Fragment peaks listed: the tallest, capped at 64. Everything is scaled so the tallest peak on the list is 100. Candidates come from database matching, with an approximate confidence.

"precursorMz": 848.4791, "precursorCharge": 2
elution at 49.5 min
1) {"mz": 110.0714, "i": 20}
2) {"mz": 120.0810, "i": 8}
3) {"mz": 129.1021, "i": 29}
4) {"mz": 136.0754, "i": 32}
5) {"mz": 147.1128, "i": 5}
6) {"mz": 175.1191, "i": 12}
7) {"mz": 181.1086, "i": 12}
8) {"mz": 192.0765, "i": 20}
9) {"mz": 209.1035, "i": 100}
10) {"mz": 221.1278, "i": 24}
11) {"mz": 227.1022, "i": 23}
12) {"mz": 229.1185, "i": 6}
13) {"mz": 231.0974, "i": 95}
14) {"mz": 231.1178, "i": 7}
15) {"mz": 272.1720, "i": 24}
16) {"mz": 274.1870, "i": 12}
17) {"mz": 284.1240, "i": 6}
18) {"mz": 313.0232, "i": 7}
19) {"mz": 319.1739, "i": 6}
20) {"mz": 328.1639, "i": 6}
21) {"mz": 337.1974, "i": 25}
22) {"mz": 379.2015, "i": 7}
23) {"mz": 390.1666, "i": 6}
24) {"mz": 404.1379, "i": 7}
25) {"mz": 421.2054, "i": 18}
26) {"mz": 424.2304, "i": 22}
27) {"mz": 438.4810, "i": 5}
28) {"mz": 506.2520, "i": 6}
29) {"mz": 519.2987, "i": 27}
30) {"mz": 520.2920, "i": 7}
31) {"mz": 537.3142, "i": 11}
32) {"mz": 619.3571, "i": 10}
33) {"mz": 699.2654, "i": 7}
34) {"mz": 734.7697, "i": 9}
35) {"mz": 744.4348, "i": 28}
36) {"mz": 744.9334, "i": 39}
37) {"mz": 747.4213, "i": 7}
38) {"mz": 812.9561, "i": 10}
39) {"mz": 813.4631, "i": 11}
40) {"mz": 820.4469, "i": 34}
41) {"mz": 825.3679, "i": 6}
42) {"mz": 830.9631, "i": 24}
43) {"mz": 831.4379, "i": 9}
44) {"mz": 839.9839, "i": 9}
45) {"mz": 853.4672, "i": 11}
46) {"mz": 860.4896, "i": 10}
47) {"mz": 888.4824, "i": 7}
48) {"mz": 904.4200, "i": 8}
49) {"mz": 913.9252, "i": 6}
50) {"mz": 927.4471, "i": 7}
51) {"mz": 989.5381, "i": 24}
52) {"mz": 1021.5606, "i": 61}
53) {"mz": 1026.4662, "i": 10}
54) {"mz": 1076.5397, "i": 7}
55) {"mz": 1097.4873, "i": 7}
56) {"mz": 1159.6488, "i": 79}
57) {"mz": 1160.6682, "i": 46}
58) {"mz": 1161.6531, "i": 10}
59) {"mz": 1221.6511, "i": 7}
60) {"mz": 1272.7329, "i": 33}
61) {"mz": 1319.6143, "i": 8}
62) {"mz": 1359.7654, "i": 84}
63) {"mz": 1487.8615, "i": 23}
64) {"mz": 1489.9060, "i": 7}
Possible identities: {"AHKSIGLELQFSIPR": "99%"}
Modified residues: none; Matched intensity: 49%; Cleavages seen: 10 of 14; Taxon: Homo sapiens; Neutral mass: 1694.944 Da
Labelled peaks: immonium H (110.0714) | immonium F (120.0810) | y1 (175.1191) | a2 (181.1086) | b2 (209.1035) | y2 (272.1720) | b3 (337.1974) | b4 (424.2304) | b5-H2O (519.2987) | b5-NH3 (520.2920) | b5 (537.3142) | y5 (619.3571) | y13++ (744.4348) | y13++ isotope (744.9334) | y6 (747.4213) | y14++ (812.9561) | y14++ isotope (813.4631) | y8 (989.5381) | y10 (1159.6488) | y11 (1272.7329) | y12 (1359.7654) | y13 (1487.8615)

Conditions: The sample derives from Homo sapiens. Proteins were subjected to digestion with trypsin. Peptides were fragmented with HCD.